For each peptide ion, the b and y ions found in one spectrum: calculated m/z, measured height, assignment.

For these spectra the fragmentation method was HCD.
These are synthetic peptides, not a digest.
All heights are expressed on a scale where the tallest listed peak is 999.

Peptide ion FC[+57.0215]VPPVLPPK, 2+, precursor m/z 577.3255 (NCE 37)
- 147.113(40) y1+
- 244.166(180) y2+
- 308.106(549) b2+
- 325.715(30) y6++
- 341.218(999) y3+
- 374.242(120) y7++
- 407.175(20) b3+
- 454.302(100) y4+
- 650.424(120) y6+
- 747.476(679) y7+
- 846.545(90) y8+

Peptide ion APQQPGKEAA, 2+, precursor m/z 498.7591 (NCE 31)
- 161.092(90) y2+
- 169.097(200) b2+
- 286.656(60) y6++
- 297.156(140) b3+
- 418.230(50) y4+
- 418.717(170) b8++
- 425.214(250) b4+
- 454.235(70) b9++
- 463.241(400) y9++
- 475.251(70) y5+
- 522.267(30) b5+
- 572.304(999) y6+
- 700.362(80) y7+
- 828.421(60) y8+
- 836.426(60) b8+

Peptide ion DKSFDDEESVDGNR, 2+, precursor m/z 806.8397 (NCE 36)
- 175.119(140) y1+
- 244.129(360) b2+
- 289.162(20) y2+
- 331.161(190) b3+
- 346.183(999) y3+
- 461.210(160) y4+
- 478.230(60) b4+
- 560.279(80) y5+
- 593.257(80) b5+
- 647.311(340) y6+
- 708.284(30) b6+
- 749.326(50) y13++
- 776.353(240) y7+
- 905.396(370) y8+
- 1020.423(410) y9+
- 1135.450(400) y10+
- 1267.496(20) b11+
- 1282.518(300) y11+
- 1369.550(460) y12+

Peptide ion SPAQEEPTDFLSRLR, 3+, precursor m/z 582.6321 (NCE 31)
- 175.119(70) y1+
- 185.092(250) b2+
- 256.129(170) b3+
- 288.203(20) y2+
- 384.188(80) b4+
- 396.248(320) y6++
- 504.285(10) y8++
- 513.230(20) b5+
- 552.812(609) y9++
- 617.333(320) y10++
- 642.273(20) b6+
- 681.854(749) y11++
- 745.884(609) y12++
- 781.402(999) y13++
- 786.389(20) b14++
- 791.489(80) y6+
- 829.928(40) y14++

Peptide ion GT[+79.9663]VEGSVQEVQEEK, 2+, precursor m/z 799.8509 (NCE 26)
- 147.113(110) y1+
- 276.155(120) y2+
- 405.198(150) y3+
- 533.257(340) y4+
- 632.325(300) y5+
- 680.833(80) y12++
- 761.368(310) y6+
- 889.426(689) y7+
- 988.495(410) y8+
- 1075.527(350) y9+
- 1132.548(999) y10+
- 1261.591(609) y11+

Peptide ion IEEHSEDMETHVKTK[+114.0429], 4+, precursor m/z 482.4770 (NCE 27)
- 243.134(70) b2+
- 255.121(20) b4++
- 261.156(30) y1+
- 362.203(40) y2+
- 363.716(60) y5++
- 414.240(100) y6++
- 478.762(20) y7++
- 490.298(70) y3+
- 509.235(20) b4+
- 519.244(190) y12+++
- 544.282(90) y8++
- 556.251(220) b14+++
- 562.258(200) y13+++
- 589.367(130) y4+
- 601.795(90) y9++
- 605.272(999) y14+++
- 666.317(50) y10++
- 709.833(190) y11++
- 726.426(40) y5+
- 778.362(50) y12++
- 827.473(20) y6+
- 840.337(40) b7+

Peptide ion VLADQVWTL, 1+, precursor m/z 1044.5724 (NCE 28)
- 213.160(130) b2+
- 233.150(30) y2+
- 284.197(100) b3+
- 399.224(210) b4+
- 419.229(90) y3+
- 518.297(10) y4+
- 527.282(889) b5+
- 626.351(999) b6+
- 646.356(30) y5+
- 761.383(10) y6+
- 812.430(380) b7+
- 832.420(10) y7+
- 913.478(220) b8+
- 945.504(10) y8+

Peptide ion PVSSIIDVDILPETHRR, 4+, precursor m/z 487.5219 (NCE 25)
- 197.128(20) b2+
- 284.160(40) b3+
- 285.167(10) y4++
- 371.193(80) b4+
- 398.215(200) y6++
- 412.567(40) y10+++
- 454.757(220) y7++
- 484.277(270) b5+
- 511.299(380) y8++
- 568.812(999) y9++
- 597.361(70) b6+
- 618.346(320) y10++
- 675.860(679) y11++
- 712.388(300) b7+
- 732.402(30) y12++
- 926.483(50) b9+

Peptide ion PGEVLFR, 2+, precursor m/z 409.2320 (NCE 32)
- 155.081(200) b2+
- 175.119(280) y1+
- 284.124(160) b3+
- 322.187(80) y2+
- 383.193(40) b4+
- 435.271(160) y3+
- 534.340(250) y4+
- 663.382(210) y5+
- 720.404(999) y6+

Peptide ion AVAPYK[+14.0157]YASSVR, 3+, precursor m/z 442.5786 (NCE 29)
- 171.113(250) b2+
- 175.119(70) y1+
- 242.150(30) b3+
- 361.219(20) y3+
- 412.735(100) y7++
- 448.251(50) y4+
- 494.267(130) y8++
- 519.289(60) y5+
- 542.793(729) y9++
- 578.311(999) y10++
- 627.846(30) y11++
- 682.352(150) y6+
- 807.440(10) b7+
- 824.462(60) y7+
- 987.526(40) y8+

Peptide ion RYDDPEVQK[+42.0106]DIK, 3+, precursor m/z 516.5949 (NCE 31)
- 147.113(80) y1+
- 260.197(150) y2+
- 275.616(10) b4++
- 320.172(10) b2+
- 324.143(70) b5++
- 337.198(30) y5++
- 375.224(60) y3+
- 386.732(50) y6++
- 388.664(20) b6++
- 435.199(110) b3+
- 499.779(30) y8++
- 545.329(260) y4+
- 550.226(999) b4+
- 587.280(10) b9++
- 647.278(260) b5+
- 673.388(430) y5+
- 772.456(380) y6+
- 776.321(709) b6+
- 875.389(70) b7+
- 901.499(50) y7+
- 1003.448(20) b8+
- 1288.580(10) b10+

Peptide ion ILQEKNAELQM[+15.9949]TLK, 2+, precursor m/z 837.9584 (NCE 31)
- 147.113(270) y1+
- 227.175(416) b2+
- 260.197(187) y2+
- 355.234(583) b3+
- 361.245(312) y3+
- 484.277(312) b4+
- 508.280(250) y4+
- 584.322(62) b10++
- 596.324(208) y10++
- 612.372(125) b5+
- 636.339(270) y5+
- 660.845(187) y11++
- 724.874(645) y12++
- 726.414(229) b6+
- 749.423(666) y6+
- 781.416(812) y13++
- 797.452(562) b7+
- 878.465(291) y7+
- 926.494(208) b8+
- 949.502(458) y8+
- 1039.578(229) b9+
- 1063.545(999) y9+
- 1167.637(104) b10+
- 1191.640(479) y10+
- 1320.683(375) y11+
- 1448.741(146) y12+

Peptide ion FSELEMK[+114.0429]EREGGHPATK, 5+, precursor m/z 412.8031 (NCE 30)
- 147.113(310) y1+
- 208.629(699) y4++
- 235.108(280) b2+
- 248.160(509) y2+
- 277.158(40) y5++
- 318.170(30) y9+++
- 319.198(230) y3+
- 334.180(50) y7++
- 361.184(180) y10+++
- 364.150(280) b3+
- 416.250(999) y4+
- 441.897(170) y11+++
- 476.752(110) y9++
- 477.234(140) b4+
- 485.577(250) y12+++
- 528.591(70) y13+++
- 541.273(370) y10++
- 566.286(60) y14+++
- 609.300(50) y15+++
- 632.803(50) b9++
- 638.311(50) y16+++
- 662.342(350) y11++
- 667.352(110) y7+
- 727.862(370) y12++
- 792.383(320) y13++

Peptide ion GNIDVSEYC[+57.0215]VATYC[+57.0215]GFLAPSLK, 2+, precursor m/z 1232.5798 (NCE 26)
- 172.072(130) b2+
- 285.156(60) b3+
- 400.183(210) b4+
- 444.282(999) y4+
- 499.251(140) b5+
- 515.319(230) y5+
- 628.403(130) y6+
- 715.326(70) b7+
- 832.493(90) y8+
- 878.389(90) b8+
- 992.523(250) y9+
- 1155.587(220) y10+
- 1256.634(320) y11+
- 1327.672(559) y12+
- 1426.740(200) y13+
- 1586.771(330) y14+
- 1749.834(230) y15+
- 1965.908(180) y17+